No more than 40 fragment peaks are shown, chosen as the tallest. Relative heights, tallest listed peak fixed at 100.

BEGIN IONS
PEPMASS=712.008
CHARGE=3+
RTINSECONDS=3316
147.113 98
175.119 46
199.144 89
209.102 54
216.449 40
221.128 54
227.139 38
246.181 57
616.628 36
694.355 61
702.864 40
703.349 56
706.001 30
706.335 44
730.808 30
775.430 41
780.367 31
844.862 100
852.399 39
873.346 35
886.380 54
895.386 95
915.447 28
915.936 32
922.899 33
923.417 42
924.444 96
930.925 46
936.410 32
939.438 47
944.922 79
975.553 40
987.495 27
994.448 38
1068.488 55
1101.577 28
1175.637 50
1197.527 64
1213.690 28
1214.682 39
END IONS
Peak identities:
147.11  y1
246.18  y2
706.00  prec-H2O 3+
706.34  y12 2+
915.45  y17-H2O 2+
915.94  y17-NH3 2+
924.44  y17 2+
Best candidate: GAGTPGQPGQVSQQELDTVVK plus a calcium ion in place of two protons (+37.947 Da), site not determined (0.35) or none of these (0.65)

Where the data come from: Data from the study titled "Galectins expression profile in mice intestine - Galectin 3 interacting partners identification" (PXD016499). The sample comes from Mus musculus. Protease: trypsin. Fragmentation: HCD.